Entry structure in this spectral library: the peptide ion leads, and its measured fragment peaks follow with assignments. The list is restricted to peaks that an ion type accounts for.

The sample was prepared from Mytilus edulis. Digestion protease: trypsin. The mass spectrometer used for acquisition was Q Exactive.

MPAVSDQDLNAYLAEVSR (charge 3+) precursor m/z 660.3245
136.076 ... 67 <Imm-Y>
157.133 ... 10 <int. LA-CO>
158.093 ... 7 <y1-NH3>
169.096 ... 8 <int. PA>
175.119 ... 21 <y1>
185.128 ... 11 <int. LA>
201.122 ... 40 <int. DL-CO>
229.115 ... 10 <int. DL>
268.163 ... 11 <int. PAV>
300.135 ... 16 <b3>
361.219 ... 17 <y3>
490.258 ... 13 <y4>
561.299 ... 91 <y5>
674.380 ... 100 <y6>
837.435 ... 50 <y7>
844.339 ... 67 <b8>
908.479 ... 18 <y8>
1022.520 ... 37 <y9>
Match confidence: confident

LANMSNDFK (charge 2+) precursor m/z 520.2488
84.081 ... 26 <Imm-K-NH3>
86.096 ... 100 <Imm-L/I>
87.055 ... 7 <Imm-N>
88.039 ... 5 <Imm-D>
104.053 ... 3 <Imm-M>
120.080 ... 27 <Imm-F>
129.102 ... 35 <y1-H2O>
130.086 ... 9 <y1-NH3>
147.112 ... 13 <y1>
157.133 ... 18 <a2>
185.128 ... 8 <b2>
294.180 ... 11 <y2>
299.169 ... 4 <b3>
317.107 ... 3 <int. SND>
409.206 ... 4 <y3>
523.248 ... 3 <y4>
610.278 ... 10 <y5>
838.337 ... 2 <y7-NH3>
855.364 ... 8 <y7>
926.394 ... 5 <y8>
Match confidence: confident

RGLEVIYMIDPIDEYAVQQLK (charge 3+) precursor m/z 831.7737
183.149 ... 20 <int. PI-CO>
185.091 ... 5 <int. DP-CO>
201.123 ... 5 <int. EV-CO>
211.143 ... 4 <int. PI>
213.087 ... 4 <int. DP>
228.133 ... 6 <int. VQ>
229.117 ... 6 <int. EV>
245.078 ... 4 <int. DE>
260.196 ... 4 <y2>
295.109 ... 4 <int. YM>
326.171 ... 25 <int. IDP>
360.160 ... 5 <int. MID>
370.244 ... 4 <y3-H2O>
371.231 ... 5 <y3-NH3>
455.212 ... 8 <int. PIDE>
456.256 ... 7 <b4>
479.174 ... 8 <int. DEYA>
499.287 ... 9 <y4-NH3>
516.312 ... 20 <y4>
555.323 ... 19 <b5>
615.377 ... 20 <y5>
640.415 ... 9 <a6>
668.411 ... 55 <b6>
686.417 ... 22 <y6>
849.477 ... 19 <y7>
962.509 ... 66 <b8>
978.523 ... 16 <y8>
1047.595 ... 26 <a9>
1075.589 ... 23 <b9>
1093.546 ... 50 <y9>
1190.621 ... 100 <b10>
1303.691 ... 26 <y11>
1418.722 ... 15 <y12>
Match confidence: confident

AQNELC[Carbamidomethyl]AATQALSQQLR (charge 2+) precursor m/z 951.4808
143.080 ... 3 <int. AA>
175.119 ... 27 <y1>
200.103 ... 19 <b2>
216.097 ... 6 <int. SQ>
226.082 ... 11 <int. NE-H2O>
244.092 ... 11 <int. NE>
297.117 ... 9 <b3-NH3>
339.166 ... 8 <int. NEL-H2O>
357.176 ... 21 <int. NEL>
416.260 ... 8 <y3>
443.187 ... 9 <b4>
539.243 ... 7 <b5-NH3>
631.352 ... 39 <y5>
744.431 ... 32 <y6>
815.471 ... 37 <y7>
943.529 ... 34 <y8>
1044.576 ... 76 <y9>
1115.621 ... 58 <y10>
1186.647 ... 80 <y11>
1346.684 ... 100 <y12>
1459.760 ... 47 <y13>
1588.787 ... 10 <y14>
1702.858 ... 11 <y15>
1703.865 ... 13 <y15 M+1>
Match confidence: confident